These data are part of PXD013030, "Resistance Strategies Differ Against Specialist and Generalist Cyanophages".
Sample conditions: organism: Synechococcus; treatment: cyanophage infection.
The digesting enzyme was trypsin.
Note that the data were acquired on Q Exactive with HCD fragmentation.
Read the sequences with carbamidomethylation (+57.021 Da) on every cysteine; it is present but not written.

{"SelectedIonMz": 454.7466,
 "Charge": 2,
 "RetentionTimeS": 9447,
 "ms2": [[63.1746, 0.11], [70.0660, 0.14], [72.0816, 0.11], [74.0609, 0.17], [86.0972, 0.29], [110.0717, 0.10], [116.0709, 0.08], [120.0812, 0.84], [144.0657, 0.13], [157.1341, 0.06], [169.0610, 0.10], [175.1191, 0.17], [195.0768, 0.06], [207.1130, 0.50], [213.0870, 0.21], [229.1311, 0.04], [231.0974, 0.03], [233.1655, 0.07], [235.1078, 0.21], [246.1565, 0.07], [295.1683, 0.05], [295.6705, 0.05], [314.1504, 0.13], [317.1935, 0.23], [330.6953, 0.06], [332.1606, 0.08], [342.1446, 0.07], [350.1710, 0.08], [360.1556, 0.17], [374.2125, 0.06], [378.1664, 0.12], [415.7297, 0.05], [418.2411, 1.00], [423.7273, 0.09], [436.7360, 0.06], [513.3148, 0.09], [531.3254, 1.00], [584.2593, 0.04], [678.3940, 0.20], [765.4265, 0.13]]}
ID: [Acetyl]-TSFLTAAR 0.99
Mods: acetylation on the N-terminus
Formula: C40H65N11O13
Theoretical neutral mass: 907.4763 Da
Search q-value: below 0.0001
Explained peaks:
74.0609,immonium T
86.0972,immonium L/I
116.0709,a1
120.0812,immonium F
144.0657,b1
175.1191,y1
207.1130,internal SF-CO
213.0870,b2-H2O
229.1311,y2-NH3
231.0974,b2
235.1078,internal SF
246.1565,y2
317.1935,y3
330.6953,y6-H2O^2
350.1710,a3
360.1556,b3-H2O
374.2125,y7-H2O^2
378.1664,b3
418.2411,y4
513.3148,y5-H2O
531.3254,y5
678.3940,y6
765.4265,y7